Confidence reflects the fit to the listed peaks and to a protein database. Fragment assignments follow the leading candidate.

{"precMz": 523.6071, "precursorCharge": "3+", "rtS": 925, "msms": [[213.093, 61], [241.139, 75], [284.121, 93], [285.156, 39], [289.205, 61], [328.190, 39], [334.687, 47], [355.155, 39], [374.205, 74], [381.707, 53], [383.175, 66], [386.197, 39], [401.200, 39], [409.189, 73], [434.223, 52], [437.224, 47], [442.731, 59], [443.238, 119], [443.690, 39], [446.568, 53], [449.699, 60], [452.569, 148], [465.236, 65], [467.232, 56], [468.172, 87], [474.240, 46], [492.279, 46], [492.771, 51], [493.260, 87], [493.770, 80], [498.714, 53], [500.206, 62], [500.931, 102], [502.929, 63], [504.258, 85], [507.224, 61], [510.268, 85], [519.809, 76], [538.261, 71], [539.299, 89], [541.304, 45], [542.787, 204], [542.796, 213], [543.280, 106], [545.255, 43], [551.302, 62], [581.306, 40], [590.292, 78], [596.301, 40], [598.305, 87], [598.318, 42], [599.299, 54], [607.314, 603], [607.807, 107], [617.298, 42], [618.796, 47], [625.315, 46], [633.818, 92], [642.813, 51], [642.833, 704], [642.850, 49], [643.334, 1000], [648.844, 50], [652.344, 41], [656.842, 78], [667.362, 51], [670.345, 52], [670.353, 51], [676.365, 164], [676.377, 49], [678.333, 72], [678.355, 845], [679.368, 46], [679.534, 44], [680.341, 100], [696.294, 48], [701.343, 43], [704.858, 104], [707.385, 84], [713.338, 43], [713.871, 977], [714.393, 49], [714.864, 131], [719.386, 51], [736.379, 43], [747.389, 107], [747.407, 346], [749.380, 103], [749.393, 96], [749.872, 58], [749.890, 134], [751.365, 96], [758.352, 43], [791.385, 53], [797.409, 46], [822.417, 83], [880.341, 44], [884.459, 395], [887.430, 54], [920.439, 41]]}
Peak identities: 539.299 is y4; 676.365 is y5; 747.407 is y6; 374.205 is y6^2; 884.459 is y7; 442.731 is y7^2; 542.796 is y9^2; 607.314 is y10^2; 642.833 is y11^2; 678.355 is y12^2; 452.569 is y12^3; 713.871 is y13^2; 749.393 is y14^2; 285.156 is b4; 822.417 is b9; 434.223 is y7-NH3^2; 598.305 is y10-H2O^2; 633.818 is y11-H2O^2; 704.858 is y13-H2O^2; 467.232 is b6-H2O; 643.334 is y11^2 isotope; 749.890 is y14^2 isotope
Shortlist:
1. AAAAAETVHAHNHLR | 99%
Monoisotopic mass: 1567.7968 Da; Intensity explained: 56%; Cleavages seen: 10 of 14; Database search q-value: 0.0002; From protein: Rubrerythrin (NEF87_000310, A0ABY6HKI0); Protein's organism: Candidatus Lokiarchaeum

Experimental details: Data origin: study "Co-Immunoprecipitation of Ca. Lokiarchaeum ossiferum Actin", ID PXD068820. Biological source: Candidatus Lokiarchaeum ossiferum. Experimental condition: material: formaldehyde-crosslinked cell lysate; treatment: anti-Lokiactin antibody pull-down; extract: immunoprecipitation, on-bead digest. The proteins had been digested by trypsin. Tandem mass spectra were obtained on timsTOF HT.